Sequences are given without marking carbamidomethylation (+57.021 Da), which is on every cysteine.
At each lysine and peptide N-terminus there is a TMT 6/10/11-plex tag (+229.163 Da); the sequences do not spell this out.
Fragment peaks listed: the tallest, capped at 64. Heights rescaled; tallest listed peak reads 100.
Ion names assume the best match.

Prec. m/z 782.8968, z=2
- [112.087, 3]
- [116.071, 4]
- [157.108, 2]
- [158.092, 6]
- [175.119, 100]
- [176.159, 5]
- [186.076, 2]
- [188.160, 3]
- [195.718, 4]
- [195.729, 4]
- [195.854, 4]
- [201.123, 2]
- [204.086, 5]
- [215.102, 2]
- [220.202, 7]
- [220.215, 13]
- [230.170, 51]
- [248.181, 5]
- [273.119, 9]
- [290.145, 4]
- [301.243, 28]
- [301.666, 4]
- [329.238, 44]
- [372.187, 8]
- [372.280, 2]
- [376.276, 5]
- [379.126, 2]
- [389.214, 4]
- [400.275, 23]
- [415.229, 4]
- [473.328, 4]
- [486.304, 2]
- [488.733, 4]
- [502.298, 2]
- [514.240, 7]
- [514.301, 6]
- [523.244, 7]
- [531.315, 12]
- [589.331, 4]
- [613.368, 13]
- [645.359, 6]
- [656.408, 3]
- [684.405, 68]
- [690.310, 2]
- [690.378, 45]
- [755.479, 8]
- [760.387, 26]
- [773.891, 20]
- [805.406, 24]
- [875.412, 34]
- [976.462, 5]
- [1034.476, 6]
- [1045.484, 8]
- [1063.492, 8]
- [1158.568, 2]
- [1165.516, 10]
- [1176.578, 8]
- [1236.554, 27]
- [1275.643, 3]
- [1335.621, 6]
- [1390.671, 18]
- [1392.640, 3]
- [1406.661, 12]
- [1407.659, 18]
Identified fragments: 175.119 = y1, 290.145 = y2, 389.214 = y3, 502.298 = y4, 589.331 = y5, 690.378 = y6, 805.406 = y7, 1034.476 = y9, 1165.516 = y10, 1236.554 = y11, 329.238 = b1, 400.275 = b2, 531.315 = b3, 645.359 = b4, 760.387 = b5, 875.412 = b6, 976.462 = b7, 1063.492 = b8, 1176.578 = b9, 1275.643 = b10, 1390.671 = b11, 157.108 = y1-H2O, 158.092 = y1-NH3, 273.119 = y2-NH3, 372.187 = y3-NH3, 1045.484 = b8-H2O, 1158.568 = b9-H2O, 301.243 = a1, 372.280 = a2, 773.891 = prec-H2O++, 201.123 = internal SI, 215.102 = internal VD, 112.087 = imm. R-NH3, 230.170 = whole tag
Best match: VAMNDDTSIVDR
Estimated confidence: 99%
Modifications: only the fixed ones
Formula: C61[13C]4H110N17[15N]O24S
Error: +1.6 ppm
Intensity explained: 70%
Backbone bonds with an ion: 11 of 11
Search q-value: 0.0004
Protein: HAMP domain-containing protein (E8L03_19785, A0ABX6NLB8)
Position in protein: 118-129
Taxon: Oceanidesulfovibrio marinus
Neutral mass: 1563.779 Da
Cleavage: one end was not made by the enzyme

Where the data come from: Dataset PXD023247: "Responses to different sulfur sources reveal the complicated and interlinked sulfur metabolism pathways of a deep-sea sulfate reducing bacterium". The sample comes from Oceanidesulfovibrio marinus. Experimental condition: run type: fraction series; strain: CS1; material: cells. The digesting enzyme was trypsin. The mass spectrometer used was Q Exactive Plus, with HCD as the fragmentation method.